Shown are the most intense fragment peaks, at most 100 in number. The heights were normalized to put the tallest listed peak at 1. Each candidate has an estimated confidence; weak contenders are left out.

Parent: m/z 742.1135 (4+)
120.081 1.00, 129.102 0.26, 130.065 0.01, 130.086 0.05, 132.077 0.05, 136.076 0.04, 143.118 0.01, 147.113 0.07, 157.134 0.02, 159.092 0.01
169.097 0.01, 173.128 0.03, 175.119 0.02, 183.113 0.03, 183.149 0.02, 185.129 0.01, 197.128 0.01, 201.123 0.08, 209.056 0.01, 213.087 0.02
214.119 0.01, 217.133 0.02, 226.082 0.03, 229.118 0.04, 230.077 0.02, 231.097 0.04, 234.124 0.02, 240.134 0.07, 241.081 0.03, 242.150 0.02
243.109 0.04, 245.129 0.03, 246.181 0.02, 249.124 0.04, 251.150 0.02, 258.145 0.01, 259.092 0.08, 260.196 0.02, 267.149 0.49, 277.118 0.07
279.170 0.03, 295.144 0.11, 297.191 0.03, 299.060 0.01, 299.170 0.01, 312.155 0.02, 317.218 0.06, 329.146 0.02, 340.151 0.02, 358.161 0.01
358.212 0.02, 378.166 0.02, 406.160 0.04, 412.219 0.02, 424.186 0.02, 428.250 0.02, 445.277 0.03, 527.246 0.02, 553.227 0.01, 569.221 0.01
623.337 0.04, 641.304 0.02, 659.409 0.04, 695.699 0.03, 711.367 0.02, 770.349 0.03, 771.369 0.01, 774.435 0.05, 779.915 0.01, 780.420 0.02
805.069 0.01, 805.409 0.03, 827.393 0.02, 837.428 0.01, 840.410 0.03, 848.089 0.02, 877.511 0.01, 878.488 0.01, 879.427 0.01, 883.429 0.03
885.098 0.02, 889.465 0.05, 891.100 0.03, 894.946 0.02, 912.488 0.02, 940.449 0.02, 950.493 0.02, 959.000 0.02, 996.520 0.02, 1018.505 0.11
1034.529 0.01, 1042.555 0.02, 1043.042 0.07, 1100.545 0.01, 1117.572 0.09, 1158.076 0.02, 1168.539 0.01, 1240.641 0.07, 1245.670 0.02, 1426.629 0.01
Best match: FFEEVNDPAKN[+0.9840]DALEKVEDDTLQGLK
Match confidence: probable, 95%
Competing matches: none close
Modifications: deamidation on N11; Elemental formula: C130H201N31O48; Error: +0.3 ppm; Backbone bonds with an ion: 19 of 25; Protein's organism: Mus musculus; Observed mass: 2964.425 Da; Residues whose order the peaks leave open: V5-N6, P8-A9, A13-E15, T21-L22
Fragment matches: y1 +K = 147.113 | y2 +L = 260.196 | y3 +G = 317.218 | y4 +Q = 445.277 | y6 +TL = 659.409 | y7 +D = 774.435 | y8 +D = 889.465 | y9 +E = 1018.505 | y10 +V = 1117.572 | y11 +K = 1245.670 | y11++ = 623.337 | y14++ +ALE = 779.915 | y15++ +D = 837.428 | y16++ +N[+0.9840] = 894.946 | y17++ +K = 959.000 | y19++ +PA = 1043.042 | y19+++ = 695.699 | y20++ +D = 1100.545 | y22+++ +VN = 805.069 | y23+++ +E = 848.089 | y24+++ +E = 891.100 | b2 +FF = 295.144 | b3 +E = 424.186 | b4 +E = 553.227 | b25+++ = 940.449 | y1-H2O = 129.102 | y1-NH3 = 130.086 | y4-NH3 = 428.250 | y19-NH3++ = 1034.529 | a2 = 267.149 | internal AL-CO = 157.134 | internal PA = 169.097 | internal AL = 185.129 | internal EV-CO = 201.123 | internal DP = 213.087 | internal VN = 214.119 | internal EV = 229.118 | internal ND = 230.077 | internal EE-CO = 231.097 | internal EK-H2O = 240.134 | internal EE-H2O = 241.081 | internal LQ = 242.150 | internal FE-CO = 249.124 | internal EK = 258.145 | internal EE = 259.092 | internal FE = 277.118 | internal PAK = 297.191 | internal LQG = 299.170 | internal VND = 329.146 | internal EEV-H2O = 340.151 | internal EEV = 358.161 | internal FEE = 406.160 | internal DPAK = 412.219 | internal PAKN[+0.9840]D = 527.246 | Imm-F = 120.081 | y14++ iso1 = 780.420 | y22+++ iso1 = 805.409

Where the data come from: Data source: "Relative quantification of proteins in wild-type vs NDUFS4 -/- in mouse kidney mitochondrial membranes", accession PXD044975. The sample was prepared from Mus musculus. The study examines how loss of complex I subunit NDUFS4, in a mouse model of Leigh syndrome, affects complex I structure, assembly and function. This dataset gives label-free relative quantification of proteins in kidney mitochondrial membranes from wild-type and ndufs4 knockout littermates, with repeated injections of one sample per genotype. Sample conditions: material: kidney mitochondrial membranes; genotype: Ndufs4 knockout (-/-); health: Leigh syndrome model; time: age 4-5 weeks. Enzyme used for proteolysis: trypsin. Tandem mass spectra were obtained on Q Exactive HF by means of HCD fragmentation.